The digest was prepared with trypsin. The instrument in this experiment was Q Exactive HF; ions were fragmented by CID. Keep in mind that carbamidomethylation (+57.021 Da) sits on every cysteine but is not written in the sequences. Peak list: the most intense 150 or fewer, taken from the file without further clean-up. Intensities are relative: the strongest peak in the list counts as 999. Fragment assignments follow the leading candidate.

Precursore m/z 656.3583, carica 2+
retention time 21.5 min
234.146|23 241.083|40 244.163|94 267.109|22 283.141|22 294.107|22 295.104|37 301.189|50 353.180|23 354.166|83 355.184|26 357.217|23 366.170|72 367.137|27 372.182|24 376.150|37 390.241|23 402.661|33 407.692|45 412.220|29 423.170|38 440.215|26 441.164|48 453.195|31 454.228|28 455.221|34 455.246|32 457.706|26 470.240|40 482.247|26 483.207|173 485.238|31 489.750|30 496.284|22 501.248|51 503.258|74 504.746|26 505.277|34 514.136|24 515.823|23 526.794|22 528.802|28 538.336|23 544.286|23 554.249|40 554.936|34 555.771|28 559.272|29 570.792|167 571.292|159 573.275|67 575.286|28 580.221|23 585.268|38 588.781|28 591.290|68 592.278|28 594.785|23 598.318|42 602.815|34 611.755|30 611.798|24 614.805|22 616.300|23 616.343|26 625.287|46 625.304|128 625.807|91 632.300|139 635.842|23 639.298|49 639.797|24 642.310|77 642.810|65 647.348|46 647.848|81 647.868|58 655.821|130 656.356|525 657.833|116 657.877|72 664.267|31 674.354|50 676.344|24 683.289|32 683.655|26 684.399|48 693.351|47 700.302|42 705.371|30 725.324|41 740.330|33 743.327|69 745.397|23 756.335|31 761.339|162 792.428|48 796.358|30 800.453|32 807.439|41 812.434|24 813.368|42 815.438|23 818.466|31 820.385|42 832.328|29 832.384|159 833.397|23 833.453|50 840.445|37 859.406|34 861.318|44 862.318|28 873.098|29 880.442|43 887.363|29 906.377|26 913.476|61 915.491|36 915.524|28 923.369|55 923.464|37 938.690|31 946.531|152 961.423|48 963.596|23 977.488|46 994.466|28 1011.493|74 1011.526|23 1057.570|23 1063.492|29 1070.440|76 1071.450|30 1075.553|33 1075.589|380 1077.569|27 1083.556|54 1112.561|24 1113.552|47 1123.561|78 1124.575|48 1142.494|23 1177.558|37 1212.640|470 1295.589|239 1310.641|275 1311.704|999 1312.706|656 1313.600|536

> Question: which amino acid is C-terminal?
K, lysine.

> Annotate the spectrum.
ion	m/z
y2 +PK	244.163
y3 +G	301.189
y5 +GF	505.277
y8 +QSL	833.453
y9 +L	946.531
y10 +E	1075.589
y11 +H	1212.640
b3 +VHE	366.170
b7	807.439
b9 +GF	1011.526
y8-H2O	815.438
y10-H2O	1057.570
y11-NH3^2+	598.318
b6-H2O	676.344
parent-H2O^2+	647.348
parent-NH3^2+	647.848
parent^2+	656.356
parent	1311.704
parent 13C	1312.706

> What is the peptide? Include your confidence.
VHELQSLGFGPK, probability 99%

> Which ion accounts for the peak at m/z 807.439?
m/z 807.439 is b7: the first 7 residues (VHELQSL), charge 1+.

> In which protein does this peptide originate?
E3 ubiquitin-protein ligase RNF31 (Rnf31, Q924T7), residues 574 to 585 (not unique: other genes encoding it, 1).

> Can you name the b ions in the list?
b3, b7 and b9.

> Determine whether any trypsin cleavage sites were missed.
The peptide contains none.